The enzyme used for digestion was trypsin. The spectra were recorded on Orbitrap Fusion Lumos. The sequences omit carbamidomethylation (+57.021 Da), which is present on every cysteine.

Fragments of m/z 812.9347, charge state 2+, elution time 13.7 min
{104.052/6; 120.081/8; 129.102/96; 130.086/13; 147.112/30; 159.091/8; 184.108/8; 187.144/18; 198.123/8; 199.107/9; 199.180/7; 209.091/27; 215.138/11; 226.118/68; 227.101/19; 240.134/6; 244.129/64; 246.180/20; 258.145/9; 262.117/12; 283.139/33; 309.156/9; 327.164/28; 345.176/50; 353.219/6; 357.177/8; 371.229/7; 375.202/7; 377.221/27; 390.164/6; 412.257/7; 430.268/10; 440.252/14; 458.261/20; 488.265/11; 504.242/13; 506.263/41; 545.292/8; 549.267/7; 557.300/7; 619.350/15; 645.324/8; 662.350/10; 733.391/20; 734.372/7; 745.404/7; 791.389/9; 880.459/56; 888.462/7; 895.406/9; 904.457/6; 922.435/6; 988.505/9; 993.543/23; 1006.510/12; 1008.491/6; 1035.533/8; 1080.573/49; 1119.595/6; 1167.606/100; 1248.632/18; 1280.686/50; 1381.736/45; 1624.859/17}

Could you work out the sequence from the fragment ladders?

With m/z 812.9347 and charge 2+, the precursor has a neutral mass of 1623.855 Da.

y ladder from the C-terminus, baseline water + proton = 19.018:
y1 147.112: +128.094 = K
y2 246.180: +99.068 = V
y3 377.221: +131.041 = M
y4 506.263: +129.042 = E
y5 619.350: +113.087 = L/I
y6 733.391: +114.041 = N
y7 880.459: +147.068 = F
y8 993.543: +113.084 = L/I
y9 1080.573: +87.030 = S
y10 1167.606: +87.033 = S
y11 1280.686: +113.080 = L/I
y12 1381.736: +101.050 = T
End of the y ladder to MH+: 243.13 = a gap that fits D + K, or R + S (order open)

From a start of one proton (1.007), the b ions read from the N-terminal end:
b2 244.129: +243.122 = a gap that fits D + K, or R + S (order open)
b3 345.176: +101.047 = T
b4 458.261: +113.085 = L/I
b5 545.292: +87.031 = S
b7 745.404: +200.112 = a gap that fits L/I + S, or T + V (order open)
b9 1006.510: +261.106 = a gap that fits F + N (order open)
b10 1119.595: +113.085 = L/I
b11 1248.632: +129.037 = E
Beyond the last b ion, up to the whole peptide (MH+, less water): 358.22 = an unassigned stretch

Result: [gap 243.122]TLSSLFNLEMVK, incomplete where a mass is shown. Mass does not tell L from I, so L stands for either.

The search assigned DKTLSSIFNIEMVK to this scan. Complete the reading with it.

Gap 243.122 -> DK (243.122)
Peptide mass: 1623.854 Da (calculated).

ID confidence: 0.99
Matched peaks: [(147.11, "y1"), (246.18, "y2"), (377.22, "y3"), (506.26, "y4"), (619.35, "y5"), (733.39, "y6"), (880.46, "y7"), (993.54, "y8"), (1080.57, "y9"), (1167.61, "y10"), (1280.69, "y11"), (1381.74, "y12"), (244.13, "b2"), (345.18, "b3"), (458.26, "b4"), (545.29, "b5"), (745.40, "b7"), (1006.51, "b9"), (1119.60, "b10"), (1248.63, "b11"), (129.10, "y1-H2O"), (130.09, "y1-NH3"), (488.27, "y8-H2O 2+"), (226.12, "b2-H2O"), (227.10, "b2-NH3"), (327.16, "b3-H2O"), (440.25, "b4-H2O"), (988.51, "b9-H2O"), (430.27, "a4"), (1624.86, "precursor"), (187.14, "int TL-CO"), (215.14, "int TL"), (262.12, "int FN"), (357.18, "int NIE"), (375.20, "int IFN"), (504.24, "int FNIE"), (104.05, "immonium M"), (120.08, "immonium F")]